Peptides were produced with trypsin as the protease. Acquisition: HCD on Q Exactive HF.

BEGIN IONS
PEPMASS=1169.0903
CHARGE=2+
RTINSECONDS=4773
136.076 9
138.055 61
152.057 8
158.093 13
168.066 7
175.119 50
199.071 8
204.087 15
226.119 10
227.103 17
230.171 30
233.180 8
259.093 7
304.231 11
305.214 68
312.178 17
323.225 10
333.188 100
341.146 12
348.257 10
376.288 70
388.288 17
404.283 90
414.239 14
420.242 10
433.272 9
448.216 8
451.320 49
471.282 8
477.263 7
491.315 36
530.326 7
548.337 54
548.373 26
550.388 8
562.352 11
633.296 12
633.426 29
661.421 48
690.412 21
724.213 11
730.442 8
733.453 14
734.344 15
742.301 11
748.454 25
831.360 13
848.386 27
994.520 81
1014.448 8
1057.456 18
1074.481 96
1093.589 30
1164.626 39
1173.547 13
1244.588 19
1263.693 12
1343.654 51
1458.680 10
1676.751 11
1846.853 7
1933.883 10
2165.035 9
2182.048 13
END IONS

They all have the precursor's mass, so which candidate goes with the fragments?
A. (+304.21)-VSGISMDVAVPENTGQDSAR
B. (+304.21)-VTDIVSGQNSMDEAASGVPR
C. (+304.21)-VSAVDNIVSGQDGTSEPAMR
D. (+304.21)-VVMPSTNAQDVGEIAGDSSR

A, peptide (+304.21)-VSGISMDVAVPENTGQDSAR.

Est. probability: 99%
Fragment matches:
- 158.093: y1-NH3
- 175.119: y1
- 227.103: internal PE
- 305.214: cleaved tag
- 333.188: y3
- 341.146: internal PEN
- 376.288: a1
- 404.283: b1
- 448.216: y4
- 491.315: b2
- 530.326: b3-H2O
- 548.337: b3
- 633.296: y6
- 633.426: a4
- 661.421: b4
- 730.442: b5-H2O
- 734.344: y7
- 748.454: b5
- 831.360: y8-NH3
- 848.386: y8
- 994.520: b7
- 1057.456: y10-NH3
- 1074.481: y10
- 1093.589: b8
- 1164.626: b9
- 1173.547: y11
- 1244.588: y12
- 1263.693: b10
- 1343.654: y13
- 1458.680: y14
- 1676.751: y16
- 1846.853: y18
- 1933.883: y19